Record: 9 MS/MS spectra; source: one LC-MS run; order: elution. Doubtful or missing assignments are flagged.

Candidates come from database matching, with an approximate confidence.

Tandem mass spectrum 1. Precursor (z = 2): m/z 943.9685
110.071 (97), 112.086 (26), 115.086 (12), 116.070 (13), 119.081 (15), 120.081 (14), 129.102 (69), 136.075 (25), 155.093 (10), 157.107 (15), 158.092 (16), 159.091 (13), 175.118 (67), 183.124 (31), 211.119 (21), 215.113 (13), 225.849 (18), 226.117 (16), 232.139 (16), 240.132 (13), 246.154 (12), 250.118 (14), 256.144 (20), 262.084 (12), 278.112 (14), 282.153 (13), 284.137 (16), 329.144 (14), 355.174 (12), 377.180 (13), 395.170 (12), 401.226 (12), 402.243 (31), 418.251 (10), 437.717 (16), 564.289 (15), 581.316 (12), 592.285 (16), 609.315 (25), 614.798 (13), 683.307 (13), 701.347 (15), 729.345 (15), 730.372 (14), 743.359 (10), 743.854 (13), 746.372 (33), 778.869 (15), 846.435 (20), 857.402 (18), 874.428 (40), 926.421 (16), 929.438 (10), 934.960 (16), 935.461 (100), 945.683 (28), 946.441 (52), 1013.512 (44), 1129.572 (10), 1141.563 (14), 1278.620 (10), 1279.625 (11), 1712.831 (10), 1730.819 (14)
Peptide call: RAAFYHQPWAQEAVGR
Conf.: 99%
Competing matches: none
Chemical formula: C86H123N27O22 | Error: -5.9 ppm | Backbone bonds with an ion: 10 of 15 | Protein: SWI/SNF-related matrix-associated actin-dependent regulator of chromatin subfamily D member 2 (SMARCD2, Q92925) | Order not fixed by the main ion series: A2-Y5, P8-W9, Q11-E12
Fragment matches:
175.12 y1
232.14 y2
402.24 y4
730.37 y7
1013.51 y9
1141.56 y10
1278.62 y11
1730.82 y15
609.32 b5
746.37 b6
874.43 b7
614.80 b10^2
743.36 b12^2
778.87 b13^2
1712.83 b15
157.11 y1-H2O
158.09 y1-NH3
215.11 y2-NH3
211.12 b2-NH3
282.15 b3-NH3
592.29 b5-NH3
729.35 b6-NH3
857.40 b7-NH3
581.32 a5
846.44 a7
934.96 prec-H2O^2
935.46 prec-NH3^2
226.12 internal QP
256.14 internal PW-CO
284.14 internal PW
329.14 internal AQE
355.17 internal PWA
683.31 internal PWAQEA
110.07 immonium H
112.09 immonium R-NH3
120.08 immonium F
136.08 immonium Y
159.09 immonium W
1279.63 y11 M+1

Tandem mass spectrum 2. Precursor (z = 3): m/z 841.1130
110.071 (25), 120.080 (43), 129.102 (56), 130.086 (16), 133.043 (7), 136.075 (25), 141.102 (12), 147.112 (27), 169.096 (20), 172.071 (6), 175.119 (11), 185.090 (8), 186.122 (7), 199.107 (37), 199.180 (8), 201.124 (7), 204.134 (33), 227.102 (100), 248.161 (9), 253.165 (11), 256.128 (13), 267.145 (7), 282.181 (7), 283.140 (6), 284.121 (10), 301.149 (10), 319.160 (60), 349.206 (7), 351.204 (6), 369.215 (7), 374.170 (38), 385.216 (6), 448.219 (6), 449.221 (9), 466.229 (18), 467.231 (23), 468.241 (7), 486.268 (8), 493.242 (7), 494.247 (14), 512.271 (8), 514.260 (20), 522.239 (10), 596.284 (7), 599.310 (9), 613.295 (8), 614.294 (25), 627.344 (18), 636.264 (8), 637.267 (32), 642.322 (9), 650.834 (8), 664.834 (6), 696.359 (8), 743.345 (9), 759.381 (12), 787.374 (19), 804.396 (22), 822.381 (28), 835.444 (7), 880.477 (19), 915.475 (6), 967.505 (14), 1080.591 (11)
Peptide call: IRDELC(cam)KNGEILLSPALSYTTK
Conf.: 99%
Competing matches: none
Chemical formula: C110H185N29O36S | Error: -3.4 ppm | Backbone bonds with an ion: 14 of 21 | Protein: Protein polybromo-1 (PBRM1, Q86U86) | Order not fixed by the main ion series: I1-D3, N8-I11, P15-L17
Fragment matches:
147.11 y1
248.16 y2
349.21 y3
512.27 y4
599.31 y5
880.48 y8
967.51 y9
1080.59 y10
385.22 b3
514.26 b4
627.34 b5
787.37 b6
915.48 b7
664.83 b11^2
129.10 y1-H2O
130.09 y1-NH3
253.17 b2-NH3
486.27 a4
759.38 a6
835.44 prec-NH3^3
256.13 internal SPA
282.18 internal PAL
369.22 internal LSPA
133.04 immonium C(cam)
136.08 immonium Y

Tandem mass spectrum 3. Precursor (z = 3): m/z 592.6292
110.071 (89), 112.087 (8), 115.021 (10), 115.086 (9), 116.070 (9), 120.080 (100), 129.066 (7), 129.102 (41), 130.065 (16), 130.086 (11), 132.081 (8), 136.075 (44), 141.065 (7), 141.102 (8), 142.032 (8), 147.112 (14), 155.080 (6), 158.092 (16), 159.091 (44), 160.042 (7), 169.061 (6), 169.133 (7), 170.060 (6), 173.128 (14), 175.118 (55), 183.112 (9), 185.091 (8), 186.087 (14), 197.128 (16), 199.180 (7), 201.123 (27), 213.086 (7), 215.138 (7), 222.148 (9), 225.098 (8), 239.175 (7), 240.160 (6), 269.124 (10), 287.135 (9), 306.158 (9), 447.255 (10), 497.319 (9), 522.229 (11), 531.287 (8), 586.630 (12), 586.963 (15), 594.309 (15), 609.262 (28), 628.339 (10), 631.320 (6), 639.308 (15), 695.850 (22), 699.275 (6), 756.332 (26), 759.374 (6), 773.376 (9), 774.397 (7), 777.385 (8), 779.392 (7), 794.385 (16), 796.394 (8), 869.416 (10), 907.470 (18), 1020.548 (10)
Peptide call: KINMSGYILFSSEMR
Conf.: 99%
Competing matches: none
Chemical formula: C78H126N20O23S2 | Error: -5.0 ppm | Backbone bonds with an ion: 8 of 14 | Protein: Protein polybromo-1 (PBRM1, Q86U86) | Order not fixed by the main ion series: K1-G6, S12-E13
Fragment matches:
175.12 y1
306.16 y2
522.23 y4
609.26 y5
756.33 y6
869.42 y7
631.32 b6
794.39 b7
907.47 b8
1020.55 b9
158.09 y1-NH3
586.63 prec-H2O^3
586.96 prec-NH3^3
112.09 immonium R-NH3
120.08 immonium F
136.08 immonium Y

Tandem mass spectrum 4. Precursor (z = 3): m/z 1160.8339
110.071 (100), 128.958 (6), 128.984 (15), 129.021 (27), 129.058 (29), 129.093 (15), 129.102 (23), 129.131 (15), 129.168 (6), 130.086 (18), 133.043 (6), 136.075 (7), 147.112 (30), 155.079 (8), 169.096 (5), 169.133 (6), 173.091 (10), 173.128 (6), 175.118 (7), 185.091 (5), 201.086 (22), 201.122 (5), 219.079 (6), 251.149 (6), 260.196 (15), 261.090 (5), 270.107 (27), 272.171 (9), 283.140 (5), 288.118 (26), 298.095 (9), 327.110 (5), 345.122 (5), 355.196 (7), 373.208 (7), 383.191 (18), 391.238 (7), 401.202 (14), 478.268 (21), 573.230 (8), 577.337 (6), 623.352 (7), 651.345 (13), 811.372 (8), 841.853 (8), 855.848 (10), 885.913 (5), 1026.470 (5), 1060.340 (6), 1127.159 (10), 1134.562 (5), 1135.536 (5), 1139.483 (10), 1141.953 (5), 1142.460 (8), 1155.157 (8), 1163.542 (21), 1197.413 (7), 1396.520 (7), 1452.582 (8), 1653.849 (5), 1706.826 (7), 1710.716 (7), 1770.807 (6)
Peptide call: AESLIHC(cam)SQC(cam)ENSGHPSC(cam)LDM(ox)TMELVSMIK
Conf.: 45%
Competing matches: AESLIHC(cam)SQC(cam)ENSGHPSC(cam)LDMTM(ox)ELVSMIK (confidence 45%)
Localization is not certain.
Protein: PHD finger protein 10 (PHF10, Q8WUB8)
Fragment matches, taking the likeliest candidate:
147.11 y1
260.20 y2
391.24 y3
478.27 y4
577.34 y5
1770.81 y15
885.91 y15^2
201.09 b2
288.12 b3
401.20 b4
651.35 b6
811.37 b7
1026.47 b9
855.85 b15^2
1141.95 b20^2
1452.58 b25^2
129.10 y1-H2O
130.09 y1-NH3
1139.48 y20-NH3^2
270.11 b3-H2O
383.19 b4-H2O
173.09 a2
373.21 a4
623.35 a6
1155.16 prec-NH3^3
173.13 internal SL-CO
185.09 internal PS
201.12 internal SL
219.08 internal SM
251.15 internal IH
261.09 internal ME
298.10 internal HC(cam)
327.11 internal PSC(cam)-H2O
345.12 internal PSC(cam)
573.23 internal PSC(cam)LD
110.07 immonium H
133.04 immonium C(cam)
1142.46 b20^2 M+1

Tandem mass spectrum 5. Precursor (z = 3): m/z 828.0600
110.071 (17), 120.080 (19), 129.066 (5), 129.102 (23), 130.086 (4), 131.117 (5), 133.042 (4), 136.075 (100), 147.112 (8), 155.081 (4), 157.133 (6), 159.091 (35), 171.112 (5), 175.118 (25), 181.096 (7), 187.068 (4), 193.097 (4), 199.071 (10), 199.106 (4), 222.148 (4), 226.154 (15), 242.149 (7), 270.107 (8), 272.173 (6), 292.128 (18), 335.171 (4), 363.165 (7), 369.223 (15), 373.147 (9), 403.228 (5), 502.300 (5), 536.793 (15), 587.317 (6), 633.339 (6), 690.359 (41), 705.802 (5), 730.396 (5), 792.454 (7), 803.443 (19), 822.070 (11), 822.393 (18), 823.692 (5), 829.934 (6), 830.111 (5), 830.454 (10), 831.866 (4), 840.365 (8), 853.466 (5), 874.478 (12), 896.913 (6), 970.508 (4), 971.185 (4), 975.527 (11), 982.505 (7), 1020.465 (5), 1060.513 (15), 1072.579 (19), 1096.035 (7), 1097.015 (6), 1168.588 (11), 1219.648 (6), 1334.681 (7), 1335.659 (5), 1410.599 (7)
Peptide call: AGYAGEDC(cam)PKVDFPTAIGMVVER
Conf.: 99%
Competing matches: none
Chemical formula: C108H168N28O35S2 | Error: -3.5 ppm | Backbone bonds with an ion: 14 of 22 | Protein: Actin-like protein 6A (ACTL6A, O96019) | Order not fixed by the main ion series: A1-G2, G5-V11, V21-E22
Fragment matches:
175.12 y1
403.23 y3
502.30 y4
633.34 y5
690.36 y6
803.44 y7
874.48 y8
975.53 y9
1072.58 y10
536.79 y10^2
1219.65 y11
1334.68 y12
1060.51 y19^2
1096.04 y20^2
129.07 b2
292.13 b3
363.17 b4
1410.60 b13
705.80 b13^2
840.37 b16^2
896.91 b17^2
335.17 a4
822.39 prec-NH3^3
171.11 internal IG
181.10 internal PT-H2O
199.11 internal PT
226.15 internal PK
242.15 internal AIG
587.32 internal PKVDF
120.08 immonium F
133.04 immonium C(cam)
136.08 immonium Y

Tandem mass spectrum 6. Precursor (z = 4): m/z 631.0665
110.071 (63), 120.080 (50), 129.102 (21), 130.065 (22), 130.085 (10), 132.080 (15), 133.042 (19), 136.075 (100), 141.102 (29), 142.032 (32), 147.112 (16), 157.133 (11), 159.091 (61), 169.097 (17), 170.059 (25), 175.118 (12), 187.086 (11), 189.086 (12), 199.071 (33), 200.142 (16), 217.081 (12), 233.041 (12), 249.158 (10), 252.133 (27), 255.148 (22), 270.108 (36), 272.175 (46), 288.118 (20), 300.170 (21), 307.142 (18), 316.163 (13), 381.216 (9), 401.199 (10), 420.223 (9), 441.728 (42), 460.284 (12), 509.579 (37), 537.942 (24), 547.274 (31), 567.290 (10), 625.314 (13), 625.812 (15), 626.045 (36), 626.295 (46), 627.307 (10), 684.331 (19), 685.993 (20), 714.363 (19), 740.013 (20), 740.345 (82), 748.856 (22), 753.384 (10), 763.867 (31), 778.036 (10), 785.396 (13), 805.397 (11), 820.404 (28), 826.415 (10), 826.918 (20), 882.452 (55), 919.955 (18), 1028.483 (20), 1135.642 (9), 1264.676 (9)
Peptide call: EKLTELMFEQYNIPAFFLC(cam)K
Conf.: 90%
Competing matches: none
Chemical formula: C118H177N25O32S2 | Error: -2.5 ppm | Backbone bonds with an ion: 9 of 19 | Protein: Actin-like protein 6B (ACTL6B, O94805) | Order not fixed by the main ion series: E1-Q10, Y11-N12
Fragment matches:
147.11 y1
307.14 y2
420.22 y3
567.29 y4
714.36 y5
785.40 y6
882.45 y7
441.73 y7^2
625.31 b10^2
763.87 b12^2
820.40 b13^2
129.10 y1-H2O
130.09 y1-NH3
316.16 internal PAF
120.08 immonium F
133.04 immonium C(cam)
136.08 immonium Y
625.81 b10^2 M+1

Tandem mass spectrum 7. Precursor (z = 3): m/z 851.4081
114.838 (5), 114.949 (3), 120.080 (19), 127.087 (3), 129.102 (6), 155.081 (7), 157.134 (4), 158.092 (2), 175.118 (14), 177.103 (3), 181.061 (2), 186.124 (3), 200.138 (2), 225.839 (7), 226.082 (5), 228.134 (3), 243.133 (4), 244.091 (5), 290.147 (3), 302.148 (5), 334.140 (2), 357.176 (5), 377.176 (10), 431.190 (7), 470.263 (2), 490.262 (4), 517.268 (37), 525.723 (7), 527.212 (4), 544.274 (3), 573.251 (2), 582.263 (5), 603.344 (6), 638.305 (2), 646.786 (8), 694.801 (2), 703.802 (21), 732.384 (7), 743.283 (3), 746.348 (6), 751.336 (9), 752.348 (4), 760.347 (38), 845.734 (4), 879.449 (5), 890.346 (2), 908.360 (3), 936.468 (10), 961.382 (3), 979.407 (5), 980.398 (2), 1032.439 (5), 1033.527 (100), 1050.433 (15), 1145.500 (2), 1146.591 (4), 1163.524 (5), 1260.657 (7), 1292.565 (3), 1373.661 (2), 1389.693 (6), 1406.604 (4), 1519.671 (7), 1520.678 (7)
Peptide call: EDGKDSEFAAIENLPGFELLSDR
Conf.: 99%
Competing matches: none
Chemical formula: C111H170N28O41 | Error: -2.1 ppm | Backbone bonds with an ion: 15 of 22 | Protein: Transcriptional adapter 2-beta (TADA2B, Q86TJ2) | Order not fixed by the main ion series: E1-F8
Fragment matches:
175.12 y1
290.15 y2
377.18 y3
490.26 y4
603.34 y5
732.38 y6
879.45 y7
936.47 y8
1033.53 y9
517.27 y9^2
1260.66 y11
1389.69 y12
908.36 b8
979.41 b9
1050.43 b10
525.72 b10^2
1163.52 b11
582.26 b11^2
1292.57 b12
646.79 b12^2
1406.60 b13
703.80 b13^2
1519.67 b14
760.35 b14^2
158.09 y1-NH3
527.21 b5-H2O
743.28 b7-H2O
890.35 b8-H2O
961.38 b9-H2O
1032.44 b10-H2O
1145.50 b11-H2O
573.25 b11-H2O^2
694.80 b13-H2O^2
751.34 b14-H2O^2
845.73 prec-NH3^3
127.09 internal PG-CO
155.08 internal PG
186.12 internal GK
200.14 internal NL-CO
226.08 internal EN-H2O
228.13 internal NL
243.13 internal IE
244.09 internal EN
302.15 internal PGF
334.14 internal GFE
357.18 internal IEN
431.19 internal PGFE
470.26 internal IENL
544.27 internal PGFEL
120.08 immonium F
1520.68 b14 M+1

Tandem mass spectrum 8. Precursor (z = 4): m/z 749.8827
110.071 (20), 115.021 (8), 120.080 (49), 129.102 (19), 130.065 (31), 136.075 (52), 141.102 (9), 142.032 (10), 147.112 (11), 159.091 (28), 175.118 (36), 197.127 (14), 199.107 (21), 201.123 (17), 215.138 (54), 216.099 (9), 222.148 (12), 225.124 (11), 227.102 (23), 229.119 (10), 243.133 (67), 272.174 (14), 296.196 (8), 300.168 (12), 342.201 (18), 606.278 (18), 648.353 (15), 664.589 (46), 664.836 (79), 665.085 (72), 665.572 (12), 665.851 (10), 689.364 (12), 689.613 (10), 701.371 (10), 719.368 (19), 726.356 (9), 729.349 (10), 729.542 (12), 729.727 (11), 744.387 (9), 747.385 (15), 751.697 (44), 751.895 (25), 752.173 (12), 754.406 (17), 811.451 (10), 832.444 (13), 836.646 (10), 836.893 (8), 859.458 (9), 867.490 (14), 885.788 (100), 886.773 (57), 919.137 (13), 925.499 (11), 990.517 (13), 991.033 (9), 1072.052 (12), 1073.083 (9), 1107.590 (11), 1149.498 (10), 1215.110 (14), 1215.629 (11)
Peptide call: ELVPESQAYMDLLAFERKLDQTIMR
Conf.: 90%
Competing matches: none
Chemical formula: C132H214N34O41S2 | Error: -4.3 ppm | Backbone bonds with an ion: 10 of 24 | Order not fixed by the main ion series: E1-L2, P4-E5, S6-Q7, M10-D11, A14-D20, Q21-M24
Fragment matches:
175.12 y1
648.35 y5
754.41 y12^2
867.49 y14^2
990.52 y16^2
1072.05 y17^2
1107.59 y18^2
1215.11 y20^2
885.79 y22^3
664.59 y22^4
243.13 b2
342.20 b3
225.12 b2-H2O
215.14 a2
120.08 immonium F
136.08 immonium Y
664.84 y22^4 M+1
665.09 y22^4 M+2

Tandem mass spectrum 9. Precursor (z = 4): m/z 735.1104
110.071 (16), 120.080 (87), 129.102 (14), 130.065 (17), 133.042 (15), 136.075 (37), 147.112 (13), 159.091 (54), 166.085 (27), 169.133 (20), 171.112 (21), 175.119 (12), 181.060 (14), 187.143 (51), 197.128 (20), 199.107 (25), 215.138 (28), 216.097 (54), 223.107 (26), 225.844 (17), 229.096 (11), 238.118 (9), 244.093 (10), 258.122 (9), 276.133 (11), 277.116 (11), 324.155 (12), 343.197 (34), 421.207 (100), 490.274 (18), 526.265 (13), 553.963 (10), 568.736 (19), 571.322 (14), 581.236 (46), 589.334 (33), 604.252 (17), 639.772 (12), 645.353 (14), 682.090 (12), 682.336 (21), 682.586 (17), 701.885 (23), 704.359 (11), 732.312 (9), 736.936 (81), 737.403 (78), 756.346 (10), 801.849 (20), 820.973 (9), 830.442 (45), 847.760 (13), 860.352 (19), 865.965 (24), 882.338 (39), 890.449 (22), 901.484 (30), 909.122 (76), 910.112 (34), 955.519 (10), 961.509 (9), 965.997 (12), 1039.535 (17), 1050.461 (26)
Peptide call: NENC(cam)TLQFEAAWALTNIASGTFLHTK
Conf.: 90%
Competing matches: none
Chemical formula: C130H197N35O41S | Error: -0.1 ppm | Backbone bonds with an ion: 11 of 25 | Protein: Importin subunit alpha-6 (KPNA5, O15131) | Order not fixed by the main ion series: N1-E2, N3-Q7, T15-I17, A18-T25
Fragment matches:
147.11 y1
961.51 y9
645.35 y12^2
701.89 y13^2
737.40 y14^2
830.44 y15^2
553.96 y15^3
865.97 y16^2
901.48 y17^2
966.00 y18^2
1039.54 y19^2
244.09 b2
860.35 b7
129.10 y1-H2O
216.10 a2
343.20 internal TLQ
110.07 immonium H
120.08 immonium F
133.04 immonium C(cam)
159.09 immonium W

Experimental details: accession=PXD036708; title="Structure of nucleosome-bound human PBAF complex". Sample species: Homo sapiens. Conditions of this sample: strain: Expi293F; material: purified recombinant PBAF complex bound to acetylated nucleosome; treatment: DSS cross-linking with ADP-BeF3. The proteins underwent trypsin digestion. MS instrument: Q Exactive | fragmentation: HCD.